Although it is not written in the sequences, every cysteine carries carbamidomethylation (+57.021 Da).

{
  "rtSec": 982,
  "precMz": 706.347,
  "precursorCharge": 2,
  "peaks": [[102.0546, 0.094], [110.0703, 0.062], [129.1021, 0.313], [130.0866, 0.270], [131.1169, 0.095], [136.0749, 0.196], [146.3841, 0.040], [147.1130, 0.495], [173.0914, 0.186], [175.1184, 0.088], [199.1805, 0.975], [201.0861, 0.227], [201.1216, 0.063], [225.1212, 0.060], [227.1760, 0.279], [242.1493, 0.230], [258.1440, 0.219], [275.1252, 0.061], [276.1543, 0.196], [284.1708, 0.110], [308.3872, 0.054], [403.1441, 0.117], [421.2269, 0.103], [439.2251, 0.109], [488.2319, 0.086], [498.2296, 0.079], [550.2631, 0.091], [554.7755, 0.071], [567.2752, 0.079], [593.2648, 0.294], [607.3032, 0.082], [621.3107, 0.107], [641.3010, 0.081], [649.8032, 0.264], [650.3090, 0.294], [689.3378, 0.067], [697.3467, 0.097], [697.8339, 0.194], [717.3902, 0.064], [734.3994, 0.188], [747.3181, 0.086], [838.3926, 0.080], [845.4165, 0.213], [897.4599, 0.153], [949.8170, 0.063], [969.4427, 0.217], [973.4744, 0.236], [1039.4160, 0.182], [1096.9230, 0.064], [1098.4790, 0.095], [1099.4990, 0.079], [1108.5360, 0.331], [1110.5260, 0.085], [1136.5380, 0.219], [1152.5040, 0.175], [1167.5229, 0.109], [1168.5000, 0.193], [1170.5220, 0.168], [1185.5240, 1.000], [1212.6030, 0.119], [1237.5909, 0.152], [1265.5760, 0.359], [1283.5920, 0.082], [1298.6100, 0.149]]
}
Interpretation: ILSEMRDQYEK [99%]
Mods: none | Molecular formula: C60H98N16O21S | Share of listed intensity explained: 69% | Bond coverage: 9 of 10 | Organism: Mus musculus | Neutral mass: 1410.679 Da
Interpreted peaks: y1 (147.1130); y2 (276.1543); y3 (439.2251); y4 (567.2752); y6 (838.3926); y7 (969.4427); y8 (1098.4790); y9 (1185.5240); y9^2 (593.2648); y10 (1298.6100); y10^2 (649.8032); b2 (227.1760); b7 (845.4165); b8 (973.4744); b9 (1136.5380); b10 (1265.5760); y1-H2O (129.1021); y1-NH3 (130.0866); y2-H2O (258.1440); y9-H2O (1167.5229); y9-NH3 (1168.5000); y10-NH3^2 (641.3010); a2 (199.1805); a9 (1108.5360); a10 (1237.5909); p-H2O^2 (697.3467); p-NH3^2 (697.8339); internal LS (201.1216); imm E (102.0546); imm Y (136.0749); y10^2 M+1 (650.3090)

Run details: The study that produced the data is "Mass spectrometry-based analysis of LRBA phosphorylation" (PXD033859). Organism of origin: Mus musculus. Recorded for this sample: strain: HEK293T; extract: trypsin digest. Protease for the digest: trypsin. The spectra were recorded on Orbitrap Fusion Lumos.